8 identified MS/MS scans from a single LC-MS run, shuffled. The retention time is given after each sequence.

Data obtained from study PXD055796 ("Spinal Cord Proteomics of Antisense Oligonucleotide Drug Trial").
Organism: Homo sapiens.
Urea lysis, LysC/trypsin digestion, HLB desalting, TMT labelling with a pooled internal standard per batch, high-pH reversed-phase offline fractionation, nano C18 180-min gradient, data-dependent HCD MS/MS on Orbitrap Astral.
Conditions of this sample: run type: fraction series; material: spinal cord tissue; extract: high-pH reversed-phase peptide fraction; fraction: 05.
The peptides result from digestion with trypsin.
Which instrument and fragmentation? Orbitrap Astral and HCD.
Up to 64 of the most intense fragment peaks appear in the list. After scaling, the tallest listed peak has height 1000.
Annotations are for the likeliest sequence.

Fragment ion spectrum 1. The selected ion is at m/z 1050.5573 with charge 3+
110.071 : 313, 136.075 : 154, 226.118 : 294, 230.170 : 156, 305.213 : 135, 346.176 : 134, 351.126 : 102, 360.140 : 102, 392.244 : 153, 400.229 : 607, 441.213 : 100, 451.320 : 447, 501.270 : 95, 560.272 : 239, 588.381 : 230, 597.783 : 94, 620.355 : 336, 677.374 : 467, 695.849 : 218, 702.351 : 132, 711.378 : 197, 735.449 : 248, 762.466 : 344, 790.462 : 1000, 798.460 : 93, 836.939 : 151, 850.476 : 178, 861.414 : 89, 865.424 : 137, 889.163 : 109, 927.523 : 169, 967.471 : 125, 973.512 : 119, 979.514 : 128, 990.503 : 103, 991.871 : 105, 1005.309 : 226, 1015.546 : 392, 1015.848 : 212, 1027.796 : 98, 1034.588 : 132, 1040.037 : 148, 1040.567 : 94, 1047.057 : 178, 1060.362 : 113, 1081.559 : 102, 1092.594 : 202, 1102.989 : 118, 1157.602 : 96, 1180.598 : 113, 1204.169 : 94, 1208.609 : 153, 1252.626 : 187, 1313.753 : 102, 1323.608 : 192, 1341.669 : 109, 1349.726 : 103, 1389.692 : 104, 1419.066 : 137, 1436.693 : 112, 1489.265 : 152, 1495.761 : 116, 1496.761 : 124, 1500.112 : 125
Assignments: 110.07 imm(H), 305.21 cleaved tag, 346.18 int PFT, 392.24 b1, 451.32 y1, 560.27 int PFTVD, 588.38 y2, 620.36 b3, 677.37 b4, 735.45 y3, 762.47 a5, 790.46 b5, 836.94 y11^2+, 850.48 y4, 979.51 y5, 1034.59 b7, 1092.59 y6, 1180.60 y18^2+, 1252.63 y7, 1349.73 b10, 1389.69 y8
Interpretation: (tmtpro)-SLDGIPFTVDAGGLIHC(cam)IEDFHK(tmtpro) [99%]
Recorded at 14.6 min

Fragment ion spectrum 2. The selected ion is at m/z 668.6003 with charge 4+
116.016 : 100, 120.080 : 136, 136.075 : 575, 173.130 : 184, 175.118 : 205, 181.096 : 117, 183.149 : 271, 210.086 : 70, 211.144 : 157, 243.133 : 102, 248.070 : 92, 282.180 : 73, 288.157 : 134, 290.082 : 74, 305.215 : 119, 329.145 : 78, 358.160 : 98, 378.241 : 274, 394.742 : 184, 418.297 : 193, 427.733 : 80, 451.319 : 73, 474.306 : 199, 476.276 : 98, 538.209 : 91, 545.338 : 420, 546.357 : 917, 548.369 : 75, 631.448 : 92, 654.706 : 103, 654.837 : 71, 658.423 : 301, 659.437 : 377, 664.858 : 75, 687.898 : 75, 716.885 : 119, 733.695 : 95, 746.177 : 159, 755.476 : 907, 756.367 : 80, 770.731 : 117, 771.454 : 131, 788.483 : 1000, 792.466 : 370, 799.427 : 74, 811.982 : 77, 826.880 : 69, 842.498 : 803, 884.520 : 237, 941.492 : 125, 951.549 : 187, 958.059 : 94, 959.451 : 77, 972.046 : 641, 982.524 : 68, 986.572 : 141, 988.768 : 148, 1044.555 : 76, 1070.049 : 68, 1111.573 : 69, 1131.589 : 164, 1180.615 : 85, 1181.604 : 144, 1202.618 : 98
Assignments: 136.08 imm(Y), 175.12 y1, 183.15 int PL-CO, 211.14 int PL, 243.13 int LE, 248.07 int C(cam)S, 282.18 int PLA, 288.16 int SLS, 290.08 int C(cam)E, 305.22 cleaved tag, 378.24 y7^2+, 418.30 b1, 474.31 y4, 545.34 y5, 546.36 b2, 631.45 a3, 658.42 y6, 659.44 b3, 755.48 y7, 771.45 b4-NH3, 788.48 b4, 884.52 y8, 951.55 b5, 1044.56 y9, 1111.57 b6, 1131.59 y10, 1180.62 b7-H2O, 1202.62 y11
Interpretation: (tmtpro)-LQLEYC(cam)SLSAASC(cam)EPLASVLR [99%]
Recorded at 14.0 min

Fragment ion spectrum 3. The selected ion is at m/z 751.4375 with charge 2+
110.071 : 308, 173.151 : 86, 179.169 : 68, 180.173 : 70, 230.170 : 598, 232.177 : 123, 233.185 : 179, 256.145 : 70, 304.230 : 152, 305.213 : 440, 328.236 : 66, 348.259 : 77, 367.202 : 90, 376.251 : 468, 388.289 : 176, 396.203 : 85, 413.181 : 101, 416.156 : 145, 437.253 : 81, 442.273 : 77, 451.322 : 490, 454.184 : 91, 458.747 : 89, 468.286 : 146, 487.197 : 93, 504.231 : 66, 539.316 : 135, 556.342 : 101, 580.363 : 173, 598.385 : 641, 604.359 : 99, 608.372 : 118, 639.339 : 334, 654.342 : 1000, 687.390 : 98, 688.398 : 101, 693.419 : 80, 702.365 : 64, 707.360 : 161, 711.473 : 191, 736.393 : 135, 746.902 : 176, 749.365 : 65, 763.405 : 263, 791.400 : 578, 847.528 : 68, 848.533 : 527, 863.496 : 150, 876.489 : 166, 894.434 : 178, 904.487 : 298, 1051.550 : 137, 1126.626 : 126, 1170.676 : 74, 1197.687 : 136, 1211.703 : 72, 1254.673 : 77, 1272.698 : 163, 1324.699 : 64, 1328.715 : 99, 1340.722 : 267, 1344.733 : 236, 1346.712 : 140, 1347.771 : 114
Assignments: 110.07 imm(H), 305.21 cleaved tag, 348.26 a1, 376.25 b1, 396.20 b4^2+, 416.16 int YDH, 451.32 y1, 539.32 b2, 598.39 y2, 654.34 b3, 711.47 y3, 763.41 a4, 791.40 b4, 848.53 y4, 876.49 a5, 904.49 b5, 1051.55 b6, 1126.63 y6
Interpretation: (tmtpro)-AYDHLFK(tmtpro) [99%]
Recorded at 5.3 min

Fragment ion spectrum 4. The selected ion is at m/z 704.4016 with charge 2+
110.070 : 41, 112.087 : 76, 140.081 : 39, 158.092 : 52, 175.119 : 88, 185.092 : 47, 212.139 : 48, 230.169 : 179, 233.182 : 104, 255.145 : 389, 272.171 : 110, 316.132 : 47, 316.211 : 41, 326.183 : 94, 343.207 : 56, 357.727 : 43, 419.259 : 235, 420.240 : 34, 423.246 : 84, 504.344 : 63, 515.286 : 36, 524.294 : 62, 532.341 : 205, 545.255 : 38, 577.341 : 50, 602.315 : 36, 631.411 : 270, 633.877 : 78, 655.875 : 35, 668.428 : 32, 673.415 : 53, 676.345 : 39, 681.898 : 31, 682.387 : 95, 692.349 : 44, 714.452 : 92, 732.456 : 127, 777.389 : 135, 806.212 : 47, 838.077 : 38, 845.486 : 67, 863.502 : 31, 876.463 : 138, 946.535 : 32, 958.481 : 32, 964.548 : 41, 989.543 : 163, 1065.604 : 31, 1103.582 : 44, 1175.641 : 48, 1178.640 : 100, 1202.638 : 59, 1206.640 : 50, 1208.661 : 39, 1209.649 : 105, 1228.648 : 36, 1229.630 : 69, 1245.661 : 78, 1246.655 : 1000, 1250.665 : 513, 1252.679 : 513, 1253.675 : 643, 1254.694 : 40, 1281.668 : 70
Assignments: 112.09 imm(R-NH3), 158.09 y1-NH3, 175.12 y1, 255.15 y2-NH3, 272.17 y2, 326.18 y3-NH3, 343.21 y3, 419.26 b1, 504.34 a2, 532.34 b2, 631.41 b3, 676.35 y6, 714.45 b4-H2O, 732.46 b4, 777.39 y7, 845.49 b5-H2O, 863.50 b5, 876.46 y8, 946.54 b6-H2O, 964.55 b6, 989.54 y9, 1065.60 b7
Interpretation: (tmtpro)-NLVTMTTAPR [99%]
Recorded at 4.8 min

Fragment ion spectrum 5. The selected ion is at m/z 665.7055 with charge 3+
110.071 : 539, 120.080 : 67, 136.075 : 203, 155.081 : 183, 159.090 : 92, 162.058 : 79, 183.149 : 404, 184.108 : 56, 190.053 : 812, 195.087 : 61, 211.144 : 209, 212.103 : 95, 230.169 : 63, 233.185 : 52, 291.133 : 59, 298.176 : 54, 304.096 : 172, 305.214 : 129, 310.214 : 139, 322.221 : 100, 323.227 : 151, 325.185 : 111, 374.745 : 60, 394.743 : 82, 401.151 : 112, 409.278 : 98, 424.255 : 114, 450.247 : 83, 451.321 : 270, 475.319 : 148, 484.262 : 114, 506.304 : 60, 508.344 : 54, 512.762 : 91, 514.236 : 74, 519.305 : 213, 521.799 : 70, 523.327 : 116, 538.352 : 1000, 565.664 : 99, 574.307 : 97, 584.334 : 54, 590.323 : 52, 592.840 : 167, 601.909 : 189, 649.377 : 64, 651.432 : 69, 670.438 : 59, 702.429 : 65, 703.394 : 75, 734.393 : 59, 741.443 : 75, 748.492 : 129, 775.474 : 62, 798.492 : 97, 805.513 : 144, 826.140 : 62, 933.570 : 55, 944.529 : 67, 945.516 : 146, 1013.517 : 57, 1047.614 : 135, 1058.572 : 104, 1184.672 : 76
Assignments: 110.07 imm(H), 155.08 int GP, 162.06 a1, 183.15 int PI-CO, 184.11 int NP-CO, 190.05 b1, 195.09 int HG, 211.14 int PI, 212.10 int NP, 298.18 int PIS, 304.10 b2, 305.21 cleaved tag, 310.21 int PIV, 325.19 int NPI, 374.75 y4^2+, 394.74 y5-NH3^2+, 401.15 b3, 409.28 int PIVV, 424.26 int NPIV, 451.32 y1, 514.24 b4, 538.35 y2, 592.84 y10^2+, 651.43 y3, 741.44 y13^2+, 748.49 y4, 805.51 y5, 933.57 y7, 1047.61 y9, 1184.67 y10
Interpretation: (ac)-M(ox)NPIVVVHGGGAGPISK(tmtpro) [99%]
Recorded at 7.3 min

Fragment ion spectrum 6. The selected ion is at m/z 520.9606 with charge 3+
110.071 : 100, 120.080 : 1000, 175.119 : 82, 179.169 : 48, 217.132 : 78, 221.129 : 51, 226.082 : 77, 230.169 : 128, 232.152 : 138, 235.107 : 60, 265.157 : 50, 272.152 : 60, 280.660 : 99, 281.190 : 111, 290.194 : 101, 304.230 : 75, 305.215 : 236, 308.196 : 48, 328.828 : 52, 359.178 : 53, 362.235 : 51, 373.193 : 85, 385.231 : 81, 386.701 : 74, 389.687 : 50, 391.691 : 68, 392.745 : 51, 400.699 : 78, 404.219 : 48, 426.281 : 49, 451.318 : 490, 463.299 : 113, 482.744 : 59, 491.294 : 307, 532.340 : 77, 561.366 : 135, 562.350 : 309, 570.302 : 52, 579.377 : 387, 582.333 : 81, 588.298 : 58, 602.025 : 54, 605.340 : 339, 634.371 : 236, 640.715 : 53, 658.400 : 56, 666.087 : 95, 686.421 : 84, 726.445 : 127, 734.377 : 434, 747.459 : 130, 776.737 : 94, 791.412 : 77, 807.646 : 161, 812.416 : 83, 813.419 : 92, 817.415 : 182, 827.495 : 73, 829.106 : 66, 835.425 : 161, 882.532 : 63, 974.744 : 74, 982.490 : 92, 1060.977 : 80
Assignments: 120.08 imm(F), 290.19 y2^2+, 305.22 cleaved tag, 451.32 y1, 463.30 a1, 491.29 b1, 561.37 y2-H2O, 562.35 y2-NH3, 579.38 y2, 605.34 b2, 726.45 y3, 734.38 b3, 817.42 b4-H2O, 827.50 y4, 835.43 b4, 982.49 b5
Interpretation: (tmtpro)-WNETFQK(tmtpro) [99%]
Recorded at 6.2 min

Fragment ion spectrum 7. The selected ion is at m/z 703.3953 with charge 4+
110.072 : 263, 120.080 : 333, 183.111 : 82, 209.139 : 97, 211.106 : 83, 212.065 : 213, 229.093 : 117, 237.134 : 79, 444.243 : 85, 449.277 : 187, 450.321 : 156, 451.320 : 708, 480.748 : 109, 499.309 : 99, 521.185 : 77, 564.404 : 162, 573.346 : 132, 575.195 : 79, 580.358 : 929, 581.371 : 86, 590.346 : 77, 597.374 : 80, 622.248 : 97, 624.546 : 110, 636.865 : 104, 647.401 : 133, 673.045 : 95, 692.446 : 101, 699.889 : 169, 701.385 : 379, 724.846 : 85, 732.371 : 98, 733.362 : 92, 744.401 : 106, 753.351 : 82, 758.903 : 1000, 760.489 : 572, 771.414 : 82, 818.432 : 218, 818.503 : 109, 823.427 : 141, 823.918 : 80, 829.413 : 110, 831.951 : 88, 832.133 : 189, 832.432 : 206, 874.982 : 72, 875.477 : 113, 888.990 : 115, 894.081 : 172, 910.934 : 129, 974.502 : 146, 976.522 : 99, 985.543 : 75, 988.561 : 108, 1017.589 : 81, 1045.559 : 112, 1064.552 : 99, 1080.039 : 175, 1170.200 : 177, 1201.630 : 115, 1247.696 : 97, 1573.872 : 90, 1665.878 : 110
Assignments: 110.07 imm(H), 120.08 imm(F), 209.14 int HV-CO, 229.09 int NN, 237.13 int HV, 449.28 b5^2+, 451.32 y1, 521.19 int FEED, 580.36 y2, 636.87 b8^2+, 647.40 b3, 701.39 b9^2+, 758.90 b10^2+, 760.49 b4, 823.43 b11-H2O^2+, 823.92 b11-NH3^2+, 832.43 b11^2+, 888.99 b12^2+, 1017.59 y6-NH3
Interpretation: (tmtpro)-TQLLHVFEEDFILNNLEK(tmtpro) [99%]
Recorded at 15.2 min

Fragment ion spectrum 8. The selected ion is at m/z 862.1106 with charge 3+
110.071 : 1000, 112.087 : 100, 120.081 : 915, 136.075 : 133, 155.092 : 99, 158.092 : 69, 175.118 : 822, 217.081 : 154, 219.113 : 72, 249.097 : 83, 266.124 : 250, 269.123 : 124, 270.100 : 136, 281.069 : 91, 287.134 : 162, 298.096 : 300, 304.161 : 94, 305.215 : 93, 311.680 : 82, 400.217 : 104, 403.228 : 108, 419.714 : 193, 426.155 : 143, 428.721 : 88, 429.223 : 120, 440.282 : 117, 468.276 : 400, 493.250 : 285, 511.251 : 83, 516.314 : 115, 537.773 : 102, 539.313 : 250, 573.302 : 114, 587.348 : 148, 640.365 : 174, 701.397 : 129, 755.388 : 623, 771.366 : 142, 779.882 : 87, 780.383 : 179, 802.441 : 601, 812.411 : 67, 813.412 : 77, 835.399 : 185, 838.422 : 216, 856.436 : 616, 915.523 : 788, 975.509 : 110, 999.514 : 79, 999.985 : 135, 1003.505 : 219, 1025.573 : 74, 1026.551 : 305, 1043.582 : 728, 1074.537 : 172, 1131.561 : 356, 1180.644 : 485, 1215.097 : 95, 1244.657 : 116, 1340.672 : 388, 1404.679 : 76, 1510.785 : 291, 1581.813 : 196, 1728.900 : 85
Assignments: 110.07 imm(H), 112.09 imm(R-NH3), 120.08 imm(F), 136.08 imm(Y), 158.09 y1-NH3, 175.12 y1, 217.08 int TD, 219.11 int FA, 266.12 int HQ, 270.10 int C(cam)H-CO, 287.13 y2-NH3, 298.10 int C(cam)H, 304.16 y2, 305.22 cleaved tag, 400.22 int LTNA, 403.23 y3, 426.16 int C(cam)HQ, 440.28 a1, 468.28 b1, 516.31 y4, 539.31 b2, 587.35 y5, 640.37 b3, 701.40 y6, 755.39 b4, 771.37 b11^2+, 802.44 y7, 835.40 b12^2+, 838.42 b5-H2O, 856.44 b5, 915.52 y8, 975.51 a6, 1003.51 b6, 1025.57 y9-H2O, 1026.55 y9-NH3, 1043.58 y9, 1074.54 b7, 1131.56 b8, 1180.64 y10, 1244.66 b9, 1340.67 y11, 1404.68 b10, 1510.79 y13, 1581.81 y14
Interpretation: (tmtpro)-YATDTFAGLC(cam)HQLTNALVER [99%]
Recorded at 12.5 min